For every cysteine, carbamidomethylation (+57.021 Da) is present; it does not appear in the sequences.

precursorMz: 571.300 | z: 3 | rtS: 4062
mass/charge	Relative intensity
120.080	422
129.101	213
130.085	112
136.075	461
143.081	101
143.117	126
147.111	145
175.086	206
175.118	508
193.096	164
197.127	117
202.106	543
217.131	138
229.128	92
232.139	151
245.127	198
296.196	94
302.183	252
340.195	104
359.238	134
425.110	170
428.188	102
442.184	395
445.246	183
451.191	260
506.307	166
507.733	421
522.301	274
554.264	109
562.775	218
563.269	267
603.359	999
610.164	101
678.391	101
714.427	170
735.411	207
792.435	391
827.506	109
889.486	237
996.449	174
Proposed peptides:
  GYPHGLQGEGIPFLAR - good, 90%
Modified residues: none | Monoisotopic mass: 1710.8842 Da | Explained intensity: 36% | Protein's organism: Nitrospira moscoviensis | Neutral mass: 1710.878 Da | Order not fixed by the main ion series: G1-G10, L14-A15
Marked peaks:
175.118 → y1
359.238 → y3
506.307 → y4
603.359 → y5
302.183 → y5^2
996.449 → b10
229.128 → y2-NH3
193.096 → a2
120.080 → imm F
136.075 → imm Y

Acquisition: Source organism: Nitrospira moscoviensis. Conditions of this sample: run type: fraction series; strain: M-1; genome: NZ_CP011801.1; material: cells; medium: NOB mineral salts medium with nitrite; setting: membrane bioreactor, steady state; extract: soluble protein fraction, high pH reversed-phase fractionated; fraction: high pH fraction 8. The peptides come from proteins digested with trypsin. What were the spectra measured on? Q Exactive.